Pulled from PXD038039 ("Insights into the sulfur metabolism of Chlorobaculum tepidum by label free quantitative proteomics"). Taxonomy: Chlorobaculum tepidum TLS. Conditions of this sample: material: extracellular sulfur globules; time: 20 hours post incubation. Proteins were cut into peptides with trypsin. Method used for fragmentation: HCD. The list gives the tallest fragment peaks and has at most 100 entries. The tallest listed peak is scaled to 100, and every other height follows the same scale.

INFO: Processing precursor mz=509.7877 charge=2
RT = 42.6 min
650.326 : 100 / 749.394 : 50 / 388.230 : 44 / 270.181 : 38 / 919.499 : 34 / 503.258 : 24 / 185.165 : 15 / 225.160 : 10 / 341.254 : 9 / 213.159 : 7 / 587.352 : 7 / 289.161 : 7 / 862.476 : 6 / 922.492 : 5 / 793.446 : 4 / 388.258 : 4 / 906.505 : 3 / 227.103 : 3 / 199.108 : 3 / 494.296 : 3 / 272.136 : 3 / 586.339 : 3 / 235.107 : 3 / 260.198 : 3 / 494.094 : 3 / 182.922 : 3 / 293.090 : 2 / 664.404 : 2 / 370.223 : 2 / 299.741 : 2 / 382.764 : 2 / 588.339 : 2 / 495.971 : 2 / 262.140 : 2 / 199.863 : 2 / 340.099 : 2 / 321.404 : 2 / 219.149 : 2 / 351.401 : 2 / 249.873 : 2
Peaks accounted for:
185.165: internal LV-CO
213.159: internal LV
270.181: b3
272.136: y3-NH3
289.161: y3
388.230: y4
503.258: y5
650.326: y6
749.394: y7
862.476: y8
919.499: y9
Candidate: VGLVFDVGGR
Chance of being right: 0.99
Modifications: none; Matched intensity: 77%; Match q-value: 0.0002; Organism: Chlorobaculum tepidum; Measured neutral mass: 1017.561 Da; Stretches of unproven order: G8-R10